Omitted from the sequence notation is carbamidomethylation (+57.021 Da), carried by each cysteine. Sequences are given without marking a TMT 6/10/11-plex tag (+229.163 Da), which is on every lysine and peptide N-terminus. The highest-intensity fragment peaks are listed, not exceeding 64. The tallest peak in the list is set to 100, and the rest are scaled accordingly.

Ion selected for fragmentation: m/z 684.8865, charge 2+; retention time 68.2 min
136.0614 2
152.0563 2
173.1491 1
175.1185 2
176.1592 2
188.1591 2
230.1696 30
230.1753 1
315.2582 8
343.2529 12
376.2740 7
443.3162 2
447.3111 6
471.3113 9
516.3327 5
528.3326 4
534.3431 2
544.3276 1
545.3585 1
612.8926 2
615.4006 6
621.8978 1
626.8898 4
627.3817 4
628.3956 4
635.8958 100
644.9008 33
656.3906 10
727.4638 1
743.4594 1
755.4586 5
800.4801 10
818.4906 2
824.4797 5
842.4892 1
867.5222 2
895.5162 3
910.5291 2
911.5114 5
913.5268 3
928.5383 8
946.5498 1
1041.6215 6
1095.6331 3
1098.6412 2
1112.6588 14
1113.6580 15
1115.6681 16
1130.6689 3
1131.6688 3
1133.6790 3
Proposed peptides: {"LQGQVS(ph)AK": "confident, 99%"}
Share of listed intensity explained: 63%
Bond coverage: 7 of 7
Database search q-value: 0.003
Source protein: Kinesin-like protein KIF20A (KIF20A, O95235)
Protein positions: 820-827
Taxon: Homo sapiens
Precursor neutral mass: 1367.758 Da
Residues whose order the peaks leave open: none
Ions assigned: y1 376.2740, y2 447.3111, b1 343.2529, b2 471.3113, b3 528.3326, b4 656.3906, b5 755.4586, y3-H3PO4 516.3327, y4-H3PO4 615.4006, y5-H3PO4 743.4594, y6-H3PO4 800.4801, y7-H3PO4 928.5383, b6-H3PO4 824.4797, b7-H3PO4 895.5162, a1 315.2582, a2 443.3162, a4 628.3956, a5 727.4638, parent-H3PO4 2+ 635.8958, intact tag 230.1696

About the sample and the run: Taxonomy: Homo sapiens. The study compares the proteome and phosphoproteome of the K562 chronic myeloid leukemia cell line with an imatinib-resistant derivative (ImR), cultured with or without imatinib, to find mediators of tyrosine kinase inhibitor resistance. Further TMT plexes compare ImR cells with LIN28A shRNA knockdown against scrambled control, and K562 cells overexpressing LIN28A against empty vector. Each run is a high-pH fraction of one multiplexed TMT-11plex pool, so conditions are mixed within each run. Sample conditions: material: cells; medium: IMDM with GlutaMAX and 10% fetal bovine serum; extract: pSer/pThr phosphopeptides (Ti4+-IMAC). The proteins underwent trypsin digestion. Spectra were acquired by HCD fragmentation; the instrument was Q Exactive Plus.